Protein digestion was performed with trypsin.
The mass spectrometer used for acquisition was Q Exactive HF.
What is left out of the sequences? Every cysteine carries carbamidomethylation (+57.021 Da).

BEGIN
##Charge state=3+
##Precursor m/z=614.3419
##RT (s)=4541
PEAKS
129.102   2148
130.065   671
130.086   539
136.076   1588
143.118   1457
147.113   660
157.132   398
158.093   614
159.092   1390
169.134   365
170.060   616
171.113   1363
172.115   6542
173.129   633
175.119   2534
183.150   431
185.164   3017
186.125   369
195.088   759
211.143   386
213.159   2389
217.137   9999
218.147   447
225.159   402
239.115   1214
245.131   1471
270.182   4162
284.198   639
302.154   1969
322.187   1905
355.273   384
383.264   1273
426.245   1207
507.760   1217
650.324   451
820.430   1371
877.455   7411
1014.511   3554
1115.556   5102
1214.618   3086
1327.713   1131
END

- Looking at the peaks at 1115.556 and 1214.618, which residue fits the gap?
  A residue mass of 99.068, that of valine (V), matches the observed gap of 99.062.

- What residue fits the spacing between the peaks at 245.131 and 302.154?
  Observed 57.023, residue mass 57.021, matched to glycine (G).

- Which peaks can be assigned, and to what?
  {"y1": 175.12, "y2": 322.19, "y5": 650.32, "y7": 820.43, "y8": 877.46, "y9": 1014.51, "y9^2": 507.76, "y10": 1115.56, "y11": 1214.62, "y12": 1327.71, "b2": 245.13, "b3": 302.15, "y1-17": 158.09, "a2": 217.14, "int. IG-28": 143.12, "int. IG": 171.11, "int. LV-28": 185.16, "int. HG": 195.09, "int. LV": 213.16, "int. TH": 239.12, "int. GLV": 270.18, "int. IGL": 284.20, "int. IGLV": 383.26}

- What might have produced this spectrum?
  1. MIGLVIVTHGGLAQEFR (99%)

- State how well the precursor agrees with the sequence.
  A theoretical m/z of 614.3416 puts the error at +0.5 ppm.

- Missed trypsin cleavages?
  Zero.